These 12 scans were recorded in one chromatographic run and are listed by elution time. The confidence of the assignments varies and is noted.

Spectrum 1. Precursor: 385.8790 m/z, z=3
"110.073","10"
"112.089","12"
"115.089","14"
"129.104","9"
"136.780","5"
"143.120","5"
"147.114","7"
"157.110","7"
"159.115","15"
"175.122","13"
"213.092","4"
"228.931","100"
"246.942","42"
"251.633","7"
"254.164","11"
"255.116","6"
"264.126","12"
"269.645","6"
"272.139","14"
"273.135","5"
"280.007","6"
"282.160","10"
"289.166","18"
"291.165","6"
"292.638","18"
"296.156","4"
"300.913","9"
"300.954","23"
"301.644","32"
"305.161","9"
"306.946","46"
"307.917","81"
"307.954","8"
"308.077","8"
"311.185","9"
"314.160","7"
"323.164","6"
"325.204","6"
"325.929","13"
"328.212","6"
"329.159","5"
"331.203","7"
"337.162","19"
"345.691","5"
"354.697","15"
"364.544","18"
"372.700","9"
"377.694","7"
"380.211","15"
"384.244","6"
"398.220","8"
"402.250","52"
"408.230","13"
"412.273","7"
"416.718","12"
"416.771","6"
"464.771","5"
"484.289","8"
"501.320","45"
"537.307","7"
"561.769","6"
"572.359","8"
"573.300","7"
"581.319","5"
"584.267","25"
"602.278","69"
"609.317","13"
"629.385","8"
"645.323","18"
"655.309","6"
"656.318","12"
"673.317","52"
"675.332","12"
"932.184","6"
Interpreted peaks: none
Interpretation: unassigned
Measured neutral mass: 1154.615 Da

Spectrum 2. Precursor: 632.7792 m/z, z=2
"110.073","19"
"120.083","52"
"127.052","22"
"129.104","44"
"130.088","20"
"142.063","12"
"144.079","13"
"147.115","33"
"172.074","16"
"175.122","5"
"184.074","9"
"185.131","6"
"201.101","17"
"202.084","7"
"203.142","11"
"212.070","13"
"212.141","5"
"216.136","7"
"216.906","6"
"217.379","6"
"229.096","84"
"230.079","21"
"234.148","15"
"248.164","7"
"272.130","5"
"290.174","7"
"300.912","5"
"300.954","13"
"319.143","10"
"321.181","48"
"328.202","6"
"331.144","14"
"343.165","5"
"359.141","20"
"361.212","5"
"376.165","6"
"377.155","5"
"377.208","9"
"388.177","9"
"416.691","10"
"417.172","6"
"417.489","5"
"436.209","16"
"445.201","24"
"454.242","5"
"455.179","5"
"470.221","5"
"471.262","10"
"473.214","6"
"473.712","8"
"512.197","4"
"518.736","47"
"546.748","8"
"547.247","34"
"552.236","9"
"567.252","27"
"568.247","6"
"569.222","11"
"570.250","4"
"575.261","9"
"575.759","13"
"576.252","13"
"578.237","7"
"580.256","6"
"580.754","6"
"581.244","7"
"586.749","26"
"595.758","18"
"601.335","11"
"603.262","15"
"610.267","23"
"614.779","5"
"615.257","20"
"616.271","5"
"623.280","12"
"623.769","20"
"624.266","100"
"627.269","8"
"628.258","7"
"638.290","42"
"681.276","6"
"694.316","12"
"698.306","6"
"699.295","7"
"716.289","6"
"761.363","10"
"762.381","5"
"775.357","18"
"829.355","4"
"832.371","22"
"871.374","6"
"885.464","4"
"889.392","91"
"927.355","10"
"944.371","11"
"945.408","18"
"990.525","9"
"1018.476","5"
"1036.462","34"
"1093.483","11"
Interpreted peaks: y1 (147.12), y2 (234.15), y3 (321.18), y4 (436.21), y5 (567.25), y6 (638.29), y7 (775.36), y7^2 (388.18), y8 (832.37), y8^2 (416.69), y9 (889.39), y9^2 (445.20), y10 (1036.46), y10^2 (518.74), y11 (1093.48), y11^2 (547.25), b1 (172.07), b2 (229.10), b3 (376.17), b6 (627.27), b7 (698.31), b8 (829.36), b9 (944.37), y1-H2O (129.10), y1-NH3 (130.09), y2-H2O (216.14), y9-H2O (871.37), b2-NH3 (212.07), b3-NH3 (359.14), b7-NH3 (681.28), b9-NH3 (927.36), a1 (144.08), a2 (201.10), p-H2O^2 (623.77), p-NH3^2 (624.27), internal GFGG (319.14), internal HAMD (455.18), H immonium (110.07), F immonium (120.08)
Interpretation: (cam)-NGFGGHAMDSSK, likely
Measured neutral mass: 1263.544 Da

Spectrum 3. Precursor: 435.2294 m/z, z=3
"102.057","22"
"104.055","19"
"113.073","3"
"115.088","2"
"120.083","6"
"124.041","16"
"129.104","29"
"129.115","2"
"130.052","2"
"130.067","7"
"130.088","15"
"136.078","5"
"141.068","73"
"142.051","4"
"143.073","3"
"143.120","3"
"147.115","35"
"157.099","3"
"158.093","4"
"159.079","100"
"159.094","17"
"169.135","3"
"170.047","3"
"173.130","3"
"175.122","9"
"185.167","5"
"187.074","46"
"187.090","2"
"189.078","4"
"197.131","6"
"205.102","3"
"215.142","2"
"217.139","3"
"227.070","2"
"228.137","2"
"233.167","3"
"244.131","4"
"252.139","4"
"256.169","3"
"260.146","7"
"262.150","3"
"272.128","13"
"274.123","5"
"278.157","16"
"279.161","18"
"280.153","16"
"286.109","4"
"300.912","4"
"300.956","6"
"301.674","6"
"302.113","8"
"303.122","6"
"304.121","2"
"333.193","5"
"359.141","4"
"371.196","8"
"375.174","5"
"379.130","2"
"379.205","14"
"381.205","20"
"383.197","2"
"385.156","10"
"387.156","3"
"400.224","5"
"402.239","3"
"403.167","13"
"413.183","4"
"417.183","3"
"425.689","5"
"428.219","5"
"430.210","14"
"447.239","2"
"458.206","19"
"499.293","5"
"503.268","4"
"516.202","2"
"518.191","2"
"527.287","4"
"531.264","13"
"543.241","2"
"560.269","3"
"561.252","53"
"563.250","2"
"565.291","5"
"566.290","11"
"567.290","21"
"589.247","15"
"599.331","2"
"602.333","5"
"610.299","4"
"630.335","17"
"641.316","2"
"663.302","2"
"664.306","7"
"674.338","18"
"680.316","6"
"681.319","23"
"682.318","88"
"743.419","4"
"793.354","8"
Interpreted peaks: y1 (175.12), y2 (262.15), y3 (333.19), y4 (430.21), y5 (561.25), y6 (674.34), b2 (260.15), b3 (375.17), b5 (531.26), b6 (630.34), b7 (743.42), y1-NH3 (158.09), y4-NH3 (413.18), y5-H2O (543.24), y5-H2O^2 (272.13), a5 (503.27), M immonium (104.06), R immonium (129.12)
Interpretation: MKDGVVIMN(-nh3)ASR, likely
Measured neutral mass: 1302.666 Da

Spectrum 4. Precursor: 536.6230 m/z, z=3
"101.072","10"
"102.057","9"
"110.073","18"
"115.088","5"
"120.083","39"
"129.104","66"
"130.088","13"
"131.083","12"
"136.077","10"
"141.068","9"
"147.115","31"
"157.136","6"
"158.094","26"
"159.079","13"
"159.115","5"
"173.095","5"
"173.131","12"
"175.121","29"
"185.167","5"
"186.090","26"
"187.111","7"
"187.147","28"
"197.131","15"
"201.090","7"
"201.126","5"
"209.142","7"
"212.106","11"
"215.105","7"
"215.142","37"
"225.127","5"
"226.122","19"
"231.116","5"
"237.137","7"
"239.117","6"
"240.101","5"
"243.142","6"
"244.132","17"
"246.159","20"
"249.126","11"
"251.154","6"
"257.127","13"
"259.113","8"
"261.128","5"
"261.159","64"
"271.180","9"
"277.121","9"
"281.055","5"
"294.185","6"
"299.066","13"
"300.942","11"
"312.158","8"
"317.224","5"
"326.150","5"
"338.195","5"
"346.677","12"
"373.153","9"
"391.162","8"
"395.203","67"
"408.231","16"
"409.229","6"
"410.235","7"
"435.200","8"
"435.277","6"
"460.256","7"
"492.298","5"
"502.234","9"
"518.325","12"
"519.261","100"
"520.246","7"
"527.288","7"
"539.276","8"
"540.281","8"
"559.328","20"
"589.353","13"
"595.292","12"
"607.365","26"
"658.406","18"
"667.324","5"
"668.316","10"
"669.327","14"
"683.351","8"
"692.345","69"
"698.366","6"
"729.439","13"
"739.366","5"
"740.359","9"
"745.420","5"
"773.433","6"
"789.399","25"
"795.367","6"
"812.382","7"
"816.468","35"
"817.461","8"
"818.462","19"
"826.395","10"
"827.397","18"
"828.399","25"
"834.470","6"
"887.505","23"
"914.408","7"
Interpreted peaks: y1 (175.12), y4 (595.29), y5 (692.35), y5^2 (346.68), y6 (789.40), y6^2 (395.20), b4 (435.28), b6 (607.37), b8 (818.46), y1-NH3 (158.09), b6-H2O (589.35), a2 (157.14), Q immonium (101.07), E immonium (102.06), H immonium (110.07), Y immonium (136.08)
Interpretation: LALHTAPNPPYQER at M+1, very likely
Formula: C72H111N21O21
Calculated mass: 1605.8263 Da
Cleavages seen: 6 of 13
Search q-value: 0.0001
Species: Leuconostoc gasicomitatum
Measured neutral mass: 1606.847 Da (M+1 peak)

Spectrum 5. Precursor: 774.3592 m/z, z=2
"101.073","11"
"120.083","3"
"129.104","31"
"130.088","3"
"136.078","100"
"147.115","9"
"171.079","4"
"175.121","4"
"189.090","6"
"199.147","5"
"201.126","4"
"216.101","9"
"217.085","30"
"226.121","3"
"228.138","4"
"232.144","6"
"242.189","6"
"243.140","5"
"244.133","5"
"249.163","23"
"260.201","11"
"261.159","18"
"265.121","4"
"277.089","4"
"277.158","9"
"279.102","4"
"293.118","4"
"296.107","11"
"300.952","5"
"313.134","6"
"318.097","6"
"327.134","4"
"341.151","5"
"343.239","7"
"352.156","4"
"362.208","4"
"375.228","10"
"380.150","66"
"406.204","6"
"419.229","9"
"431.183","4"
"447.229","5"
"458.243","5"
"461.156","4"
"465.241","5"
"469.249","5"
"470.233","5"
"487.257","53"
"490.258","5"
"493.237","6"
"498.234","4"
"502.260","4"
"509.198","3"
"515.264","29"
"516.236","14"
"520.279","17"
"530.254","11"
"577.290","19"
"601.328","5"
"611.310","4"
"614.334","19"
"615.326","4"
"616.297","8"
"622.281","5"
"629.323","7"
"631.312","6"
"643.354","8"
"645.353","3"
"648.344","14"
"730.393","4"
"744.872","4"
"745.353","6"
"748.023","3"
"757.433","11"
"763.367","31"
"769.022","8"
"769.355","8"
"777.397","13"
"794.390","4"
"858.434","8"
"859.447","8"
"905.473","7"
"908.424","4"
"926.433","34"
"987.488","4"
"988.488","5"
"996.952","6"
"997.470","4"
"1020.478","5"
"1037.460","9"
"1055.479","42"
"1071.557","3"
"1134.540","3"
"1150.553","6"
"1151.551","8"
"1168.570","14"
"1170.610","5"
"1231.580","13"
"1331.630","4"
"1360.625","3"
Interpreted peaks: y1 (147.12), y2 (261.16), y3 (362.21), y4 (419.23), y5 (520.28), y6 (648.34), y7 (763.37), y8 (926.43), y9 (1055.48), y10 (1168.57), y11 (1331.63), b2 (217.09), b3 (380.15), b4 (493.24), b5 (622.28), y1-H2O (129.10), y1-NH3 (130.09), y2-NH3 (244.13), y6-NH3 (631.31), y7-H2O (745.35), y8-H2O (908.42), y9-H2O (1037.46), y10-H2O (1150.55), a2 (189.09), a3 (352.16), a4 (465.24), internal TN (216.10), internal YI-CO (249.16), internal EY-CO (265.12), internal YI (277.16), internal DY (279.10), internal EY (293.12), internal YIE (406.20), Q immonium (101.07), Y immonium (136.08)
Interpretation: TDYIEYN(deam)QTGTNK, near certain
Formula: C66H98N16O27
Calculated mass: 1546.6787 Da
Cleavages seen: 11 of 12
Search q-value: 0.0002
Measured neutral mass: 1546.704 Da

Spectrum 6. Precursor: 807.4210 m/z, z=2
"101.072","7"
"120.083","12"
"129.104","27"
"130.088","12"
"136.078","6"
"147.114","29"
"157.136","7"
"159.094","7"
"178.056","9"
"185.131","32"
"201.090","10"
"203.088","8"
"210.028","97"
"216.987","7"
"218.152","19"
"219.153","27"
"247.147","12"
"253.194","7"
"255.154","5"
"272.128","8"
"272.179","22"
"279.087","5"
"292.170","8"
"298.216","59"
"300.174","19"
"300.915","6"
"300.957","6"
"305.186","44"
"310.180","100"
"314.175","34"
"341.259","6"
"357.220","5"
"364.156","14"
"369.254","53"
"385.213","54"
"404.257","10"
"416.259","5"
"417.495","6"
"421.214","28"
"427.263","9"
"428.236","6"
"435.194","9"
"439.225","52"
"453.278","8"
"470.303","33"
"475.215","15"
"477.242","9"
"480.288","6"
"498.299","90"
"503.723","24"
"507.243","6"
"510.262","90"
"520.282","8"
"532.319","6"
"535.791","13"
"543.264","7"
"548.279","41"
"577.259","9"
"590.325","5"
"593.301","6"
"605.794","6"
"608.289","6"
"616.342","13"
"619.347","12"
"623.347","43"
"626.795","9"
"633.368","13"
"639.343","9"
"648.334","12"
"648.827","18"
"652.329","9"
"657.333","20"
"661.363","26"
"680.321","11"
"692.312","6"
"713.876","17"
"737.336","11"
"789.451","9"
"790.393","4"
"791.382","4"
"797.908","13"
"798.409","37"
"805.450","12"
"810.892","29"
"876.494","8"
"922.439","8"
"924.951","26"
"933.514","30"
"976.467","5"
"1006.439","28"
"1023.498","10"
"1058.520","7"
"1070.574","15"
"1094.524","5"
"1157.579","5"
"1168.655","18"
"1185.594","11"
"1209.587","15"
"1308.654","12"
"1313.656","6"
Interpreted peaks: y1 (147.11), y2 (218.15), y3 (305.19), y4 (404.26), y6 (532.32), y7 (619.35), y9 (805.45), y10 (876.49), y11 (933.51), y12 (1070.57), y12^2 (535.79), y13 (1185.59), y13^2 (593.30), y14 (1313.66), y14^2 (657.33), y15^2 (713.88), b2 (300.17), b3 (428.24), b4 (543.26), b5 (680.32), b6 (737.34), b12 (1209.59), b13 (1308.65), y1-H2O (129.10), y1-NH3 (130.09), y14-H2O^2 (648.33), y14-NH3^2 (648.83), b9-H2O (976.47), a2 (272.18), a5 (652.33), p-H2O^2 (797.91), p-NH3^2 (798.41), Q immonium (101.07), W immonium (159.09)
Interpretation: WLQDHGASVSGAVSAK at M+1, near certain
Formula: C70H109N21O23
Calculated mass: 1611.8005 Da
Cleavages seen: 13 of 15
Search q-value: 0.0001
Measured neutral mass: 1612.827 Da (M+1 peak)

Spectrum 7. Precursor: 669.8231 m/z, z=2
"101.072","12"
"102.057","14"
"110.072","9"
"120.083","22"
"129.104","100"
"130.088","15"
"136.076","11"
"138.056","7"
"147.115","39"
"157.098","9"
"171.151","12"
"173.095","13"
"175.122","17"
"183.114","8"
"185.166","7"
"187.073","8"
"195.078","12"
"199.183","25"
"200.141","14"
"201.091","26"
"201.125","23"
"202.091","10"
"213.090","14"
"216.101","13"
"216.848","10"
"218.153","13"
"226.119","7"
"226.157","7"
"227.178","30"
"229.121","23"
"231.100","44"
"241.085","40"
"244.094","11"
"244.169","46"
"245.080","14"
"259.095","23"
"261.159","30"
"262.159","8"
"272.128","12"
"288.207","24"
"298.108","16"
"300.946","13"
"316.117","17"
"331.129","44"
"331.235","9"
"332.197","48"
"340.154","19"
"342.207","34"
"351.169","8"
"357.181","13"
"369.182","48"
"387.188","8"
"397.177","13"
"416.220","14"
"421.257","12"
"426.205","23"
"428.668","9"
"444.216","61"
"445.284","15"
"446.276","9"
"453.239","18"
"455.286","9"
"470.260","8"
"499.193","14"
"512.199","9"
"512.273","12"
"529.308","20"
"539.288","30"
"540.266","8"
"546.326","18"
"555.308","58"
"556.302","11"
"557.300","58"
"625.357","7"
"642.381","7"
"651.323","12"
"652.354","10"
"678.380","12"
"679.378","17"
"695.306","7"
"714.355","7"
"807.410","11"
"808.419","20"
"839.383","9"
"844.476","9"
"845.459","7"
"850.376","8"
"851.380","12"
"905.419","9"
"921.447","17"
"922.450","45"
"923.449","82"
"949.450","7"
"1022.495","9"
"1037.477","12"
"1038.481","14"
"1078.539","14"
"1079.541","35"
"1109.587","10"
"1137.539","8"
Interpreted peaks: y1 (147.12), y2 (261.16), y3 (332.20), y4 (445.28), y5 (546.33), y8 (921.45), b2 (259.10), b3 (316.12), y1-H2O (129.10), y1-NH3 (130.09), y5-NH3 (529.31), b2-H2O (241.09), b3-H2O (298.11), b4-H2O (397.18), a1 (102.06), a2 (231.10), y8 13C (922.45), y8 13C2 (923.45)
Interpretation: EEGVDEMTIANK at M+3, near certain
Formula: C54H90N14O23S
Calculated mass: 1334.6024 Da
Cleavages seen: 8 of 11
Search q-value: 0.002
Measured neutral mass: 1337.632 Da (M+3 peak)

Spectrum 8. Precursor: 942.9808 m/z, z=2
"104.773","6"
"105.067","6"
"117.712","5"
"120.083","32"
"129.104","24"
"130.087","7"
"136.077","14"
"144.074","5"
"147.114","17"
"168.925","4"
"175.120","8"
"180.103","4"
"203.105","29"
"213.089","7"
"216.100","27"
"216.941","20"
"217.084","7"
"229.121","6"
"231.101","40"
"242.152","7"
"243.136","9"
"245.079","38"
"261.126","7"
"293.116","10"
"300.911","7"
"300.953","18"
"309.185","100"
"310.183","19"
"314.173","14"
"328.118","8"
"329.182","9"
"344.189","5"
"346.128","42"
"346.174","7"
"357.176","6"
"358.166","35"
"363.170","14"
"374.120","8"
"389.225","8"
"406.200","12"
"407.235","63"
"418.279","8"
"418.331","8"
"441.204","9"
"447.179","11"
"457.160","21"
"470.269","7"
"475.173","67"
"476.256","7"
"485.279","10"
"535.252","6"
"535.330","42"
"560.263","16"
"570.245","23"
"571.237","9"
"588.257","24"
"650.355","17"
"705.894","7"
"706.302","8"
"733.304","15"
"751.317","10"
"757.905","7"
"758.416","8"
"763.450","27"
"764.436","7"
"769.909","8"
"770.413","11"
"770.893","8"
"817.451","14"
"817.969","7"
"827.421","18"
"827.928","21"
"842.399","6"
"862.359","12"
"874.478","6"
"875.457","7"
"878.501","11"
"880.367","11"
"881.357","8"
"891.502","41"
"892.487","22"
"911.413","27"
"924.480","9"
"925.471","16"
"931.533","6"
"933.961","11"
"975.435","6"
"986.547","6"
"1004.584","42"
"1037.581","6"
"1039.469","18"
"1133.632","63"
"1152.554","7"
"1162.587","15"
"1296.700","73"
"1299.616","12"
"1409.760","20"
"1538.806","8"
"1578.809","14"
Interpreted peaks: y1 (147.11), y2 (310.18), y3 (407.24), y4 (535.33), y5 (650.36), y6 (763.45), y7 (891.50), y8 (1004.58), y9 (1133.63), y10 (1296.70), y11 (1409.76), y12 (1538.81), y12^2 (769.91), y13^2 (827.42), b2 (231.10), b3 (346.13), b4 (475.17), b5 (588.26), b6 (751.32), b7 (880.37), y1-H2O (129.10), y1-NH3 (130.09), y3-H2O (389.23), y7-NH3 (874.48), b2-H2O (213.09), b3-H2O (328.12), b4-H2O (457.16), b5-H2O (570.25), b6-H2O (733.30), b7-H2O (862.36), b8-H2O (975.44), a2 (203.11), a4 (447.18), a5 (560.26), p-NH3^2 (933.96), internal ED-CO (217.08), internal LD (229.12), internal IQ (242.15), internal EL (243.14), internal ED (245.08), internal PY (261.13), internal YE (293.12), internal DEL (358.17), internal ELY (406.20), internal IQLD (470.27), internal QLDK (485.28), Y immonium (136.08), y12^2 13C (770.41), y13^2 13C (827.93)
Interpretation: TEDELYEIQLDKPYK at M+1, near certain
Formula: C85H130N18O30
Calculated mass: 1882.9200 Da
Cleavages seen: 13 of 14
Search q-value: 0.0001
Measured neutral mass: 1883.947 Da (M+1 peak)

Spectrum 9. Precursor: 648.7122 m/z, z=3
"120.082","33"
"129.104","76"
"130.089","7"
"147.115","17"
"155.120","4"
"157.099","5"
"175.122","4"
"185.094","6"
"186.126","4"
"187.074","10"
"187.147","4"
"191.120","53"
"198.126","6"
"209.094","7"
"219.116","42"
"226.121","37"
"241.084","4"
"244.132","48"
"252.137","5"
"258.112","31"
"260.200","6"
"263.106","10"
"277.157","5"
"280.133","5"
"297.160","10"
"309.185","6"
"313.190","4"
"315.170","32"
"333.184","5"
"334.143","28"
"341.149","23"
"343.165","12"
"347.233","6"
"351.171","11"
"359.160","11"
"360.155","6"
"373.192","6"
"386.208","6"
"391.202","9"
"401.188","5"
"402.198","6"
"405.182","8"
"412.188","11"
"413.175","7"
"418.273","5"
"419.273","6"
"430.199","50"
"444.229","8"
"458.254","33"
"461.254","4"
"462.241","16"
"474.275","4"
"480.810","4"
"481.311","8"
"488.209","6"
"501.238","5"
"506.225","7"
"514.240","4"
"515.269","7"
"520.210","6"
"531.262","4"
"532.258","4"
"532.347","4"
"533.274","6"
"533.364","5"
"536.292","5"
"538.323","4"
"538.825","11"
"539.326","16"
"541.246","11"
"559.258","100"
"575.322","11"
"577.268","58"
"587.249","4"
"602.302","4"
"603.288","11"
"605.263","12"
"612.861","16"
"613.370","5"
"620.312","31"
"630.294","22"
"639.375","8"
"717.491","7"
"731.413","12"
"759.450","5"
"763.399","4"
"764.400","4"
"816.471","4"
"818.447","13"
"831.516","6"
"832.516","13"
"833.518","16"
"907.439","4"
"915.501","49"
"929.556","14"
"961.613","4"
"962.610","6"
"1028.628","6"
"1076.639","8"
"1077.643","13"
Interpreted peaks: y1 (175.12), y4 (474.28), y5 (575.32), y7 (731.41), y8 (818.45), y9 (915.50), y9^2 (458.25), b7 (759.45), b9 (929.56), b10 (1028.63), y3-NH3 (386.21)
Interpretation: IGKPYVTIGVPSGVTAVER at M+1, very likely
Formula: C88H147N23O26
Calculated mass: 1942.0888 Da
Cleavages seen: 8 of 18
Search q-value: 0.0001
Measured neutral mass: 1943.115 Da (M+1 peak)

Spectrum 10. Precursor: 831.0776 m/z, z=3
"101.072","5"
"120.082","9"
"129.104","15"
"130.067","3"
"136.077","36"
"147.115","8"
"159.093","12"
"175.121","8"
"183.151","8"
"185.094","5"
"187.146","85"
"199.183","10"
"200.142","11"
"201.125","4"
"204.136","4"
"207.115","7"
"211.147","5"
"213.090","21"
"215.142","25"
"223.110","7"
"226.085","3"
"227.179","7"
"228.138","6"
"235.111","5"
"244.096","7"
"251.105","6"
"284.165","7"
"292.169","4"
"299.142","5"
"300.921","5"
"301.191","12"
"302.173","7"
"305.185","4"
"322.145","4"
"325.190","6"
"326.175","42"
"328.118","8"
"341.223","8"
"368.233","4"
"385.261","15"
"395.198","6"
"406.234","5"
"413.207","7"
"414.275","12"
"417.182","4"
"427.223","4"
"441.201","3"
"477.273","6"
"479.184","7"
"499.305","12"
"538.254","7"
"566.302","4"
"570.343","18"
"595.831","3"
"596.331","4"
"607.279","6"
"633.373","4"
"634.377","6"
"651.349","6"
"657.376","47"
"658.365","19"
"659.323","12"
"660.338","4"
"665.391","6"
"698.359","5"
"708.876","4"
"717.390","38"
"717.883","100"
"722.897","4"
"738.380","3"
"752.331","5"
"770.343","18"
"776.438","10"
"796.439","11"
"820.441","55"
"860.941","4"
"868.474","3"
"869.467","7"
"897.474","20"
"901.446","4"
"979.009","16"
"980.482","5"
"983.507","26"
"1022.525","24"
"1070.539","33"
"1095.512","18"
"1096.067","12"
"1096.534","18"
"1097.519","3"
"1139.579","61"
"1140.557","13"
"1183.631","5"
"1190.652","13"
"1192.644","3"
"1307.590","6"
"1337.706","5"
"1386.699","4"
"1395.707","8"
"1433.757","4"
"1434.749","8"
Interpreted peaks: y1 (175.12), y3 (385.26), y4 (499.31), y5 (570.34), y6 (657.38), y7 (820.44), y8 (983.51), y9 (1070.54), y10 (1183.63), y12 (1395.71), y12^2 (698.36), y15^2 (860.94), b2 (292.17), b6 (770.34), b8 (980.48), b9 (1095.51), b11 (1307.59), y3-NH3 (368.23), b6-H2O (752.33), internal YSA (322.15), internal NPI (325.19), internal PLD (326.18), internal DPD (328.12), internal PDLS (413.21), internal TPLD (427.22), internal LDPD (441.20), internal N(deam)DFT (479.18), internal PLDPD (538.25), F immonium (120.08), Y immonium (136.08)
Interpretation: YKN(deam)DFTPLDPDLSYYSANPIR at M+1, very likely
Formula: C114H164N26O37
Calculated mass: 2489.1751 Da
Cleavages seen: 13 of 20
Measured neutral mass: 2490.211 Da (M+1 peak)

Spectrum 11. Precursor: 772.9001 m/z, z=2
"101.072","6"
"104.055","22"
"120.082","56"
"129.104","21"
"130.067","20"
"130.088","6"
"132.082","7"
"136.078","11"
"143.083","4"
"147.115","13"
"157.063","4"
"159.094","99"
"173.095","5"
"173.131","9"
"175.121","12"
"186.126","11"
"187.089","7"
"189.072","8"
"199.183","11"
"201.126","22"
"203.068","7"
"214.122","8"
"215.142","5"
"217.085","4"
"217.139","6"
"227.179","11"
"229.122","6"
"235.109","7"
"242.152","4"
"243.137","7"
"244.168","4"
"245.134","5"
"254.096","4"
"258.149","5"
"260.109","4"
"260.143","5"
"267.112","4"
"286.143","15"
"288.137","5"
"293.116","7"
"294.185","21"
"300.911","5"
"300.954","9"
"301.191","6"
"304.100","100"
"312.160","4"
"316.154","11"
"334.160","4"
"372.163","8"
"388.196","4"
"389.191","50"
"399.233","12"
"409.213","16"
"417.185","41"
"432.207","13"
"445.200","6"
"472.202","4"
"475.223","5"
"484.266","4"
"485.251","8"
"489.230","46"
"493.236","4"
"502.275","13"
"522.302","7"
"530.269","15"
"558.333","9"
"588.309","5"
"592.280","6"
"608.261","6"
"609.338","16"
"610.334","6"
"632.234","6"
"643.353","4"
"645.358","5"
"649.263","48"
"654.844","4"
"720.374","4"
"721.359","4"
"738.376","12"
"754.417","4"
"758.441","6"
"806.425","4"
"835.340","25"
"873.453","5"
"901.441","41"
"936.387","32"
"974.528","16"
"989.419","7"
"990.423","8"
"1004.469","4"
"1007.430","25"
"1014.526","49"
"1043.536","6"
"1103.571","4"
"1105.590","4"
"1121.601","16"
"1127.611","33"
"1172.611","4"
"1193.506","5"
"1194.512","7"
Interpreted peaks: y1 (147.12), y2 (294.19), y3 (409.21), y4 (522.30), y5 (609.34), y6 (738.38), y7 (901.44), y8 (1014.53), y9 (1127.61), b2 (189.07), b3 (304.10), b4 (417.19), b5 (530.27), b6 (643.35), b7 (806.43), y1-H2O (129.10), y1-NH3 (130.09), a4 (389.19), a5 (502.28), internal GDI (286.14), internal SID (316.15), internal ESID (445.20), internal IYES (493.24), M immonium (104.06), F immonium (120.08), Y immonium (136.08)
Interpretation: MGDIIIYESIDFK at M+1, near certain
Formula: C71H110N14O22S
Calculated mass: 1542.7640 Da
Cleavages seen: 11 of 12
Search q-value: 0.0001
Measured neutral mass: 1543.786 Da (M+1 peak)

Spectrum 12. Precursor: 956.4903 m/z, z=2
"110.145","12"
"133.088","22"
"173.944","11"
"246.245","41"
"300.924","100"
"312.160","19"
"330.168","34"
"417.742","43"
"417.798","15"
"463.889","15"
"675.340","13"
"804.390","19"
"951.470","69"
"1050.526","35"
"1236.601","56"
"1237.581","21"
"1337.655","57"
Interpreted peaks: y7 (804.39), y9 (1050.53), y11 (1337.66), b3 (330.17), b6 (675.34), b10 (1236.60), b3-H2O (312.16)
Interpretation: ISELMTWVFEQVESGR at M+1, very likely
Formula: C85H131N21O27S
Calculated mass: 1909.9244 Da
Cleavages seen: 6 of 15
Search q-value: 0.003
Species: Leuconostoc gasicomitatum
Measured neutral mass: 1910.966 Da (M+1 peak)

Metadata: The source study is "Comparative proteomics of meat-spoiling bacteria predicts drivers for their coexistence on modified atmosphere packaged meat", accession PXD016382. Conditions of this sample: material: bacterial cells; medium: meat simulation medium; time: exponential growth phase. The peptides result from digestion with trypsin. Which instrument and fragmentation? Q Exactive HF-X and HCD.